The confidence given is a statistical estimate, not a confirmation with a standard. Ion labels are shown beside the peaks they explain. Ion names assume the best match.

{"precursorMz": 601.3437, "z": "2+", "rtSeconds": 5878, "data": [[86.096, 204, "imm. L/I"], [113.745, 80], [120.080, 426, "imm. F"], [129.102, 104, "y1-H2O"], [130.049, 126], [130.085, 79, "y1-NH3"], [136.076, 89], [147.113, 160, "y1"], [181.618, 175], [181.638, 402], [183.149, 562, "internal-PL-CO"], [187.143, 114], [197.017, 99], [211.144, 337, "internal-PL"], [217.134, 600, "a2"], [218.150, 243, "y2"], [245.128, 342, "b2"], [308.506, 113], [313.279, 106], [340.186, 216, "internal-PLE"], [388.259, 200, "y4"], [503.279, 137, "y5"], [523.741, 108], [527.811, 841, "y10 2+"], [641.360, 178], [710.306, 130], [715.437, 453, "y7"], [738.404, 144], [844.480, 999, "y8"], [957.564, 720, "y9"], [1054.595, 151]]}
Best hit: FPLEIVDAVAK (confident)
Modifications: none; Monoisotopic mass: 1200.6754 Da; Precursor mass error: -2.1 ppm; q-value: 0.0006; From protein: 12-oxophytodienoate reductase 1 (OPR1, Q8LAH7); Taxon: Arabidopsis thaliana; Residues the ladder does not order: I5-V6, A8-V9

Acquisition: The sample originates from Arabidopsis thaliana. The study asks how light and the E3 ligase COP1 control intron retention and nuclear detainment of intron-retained transcripts through the spliceosome during Arabidopsis seedling photomorphogenesis. For this proteomics part, tagged dominant cop1-6 suppressor proteins (DCS1–DCS6) were immunoprecipitated from overexpression lines, and co-purified proteins were identified to define the DCS interactomes and their links to the spliceosome. Recorded for this sample: genotype: DCS1 overexpression (YFP tag); treatment: immunoprecipitation bait DCS1 (YFP tag). Enzyme used for proteolysis: trypsin. Spectra from Orbitrap Fusion, fragmentation method HCD.